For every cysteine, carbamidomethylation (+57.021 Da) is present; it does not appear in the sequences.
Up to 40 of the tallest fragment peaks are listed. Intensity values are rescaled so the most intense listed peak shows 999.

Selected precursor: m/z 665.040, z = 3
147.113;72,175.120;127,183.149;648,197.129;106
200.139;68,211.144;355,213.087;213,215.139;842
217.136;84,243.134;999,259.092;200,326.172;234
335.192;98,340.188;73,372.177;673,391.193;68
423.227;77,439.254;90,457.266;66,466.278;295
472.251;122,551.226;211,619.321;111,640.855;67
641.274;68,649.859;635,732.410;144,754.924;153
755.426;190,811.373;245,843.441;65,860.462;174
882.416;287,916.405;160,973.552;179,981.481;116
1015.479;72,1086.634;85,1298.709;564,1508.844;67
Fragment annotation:
mz,ion
147.11,y1
335.19,y3
472.25,y4
619.32,y5
732.41,y6
860.46,y7
973.55,y8
1086.63,y9
1298.71,y11
649.86,y11++
1508.84,y13
754.92,y13++
243.13,b2
372.18,b3
843.44,y7-NH3
640.86,y11-H2O++
215.14,a2
183.15,IP-CO internal
211.14,IP internal
213.09,PD internal
259.09,EE internal
326.17,LPD internal
340.19,EIP internal
423.23,PLPD internal
439.25,LPDL internal
755.43,y13++ isotope
First choice: IEEIPLPDLLQLFHTSK (prob. 99%)
Mods: none
Calculated mass: 1992.0932 Da
Intensity explained: 78%
Backbone bonds with an ion: 12 of 16
Neutral mass: 1992.098 Da
Order taken from the database: I1-E2, P5-L6, P7-D8, T15-S16

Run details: The sample was obtained from Myxococcus xanthus DK 1622. Proteolytic enzyme: trypsin. The instrument used was Q Exactive.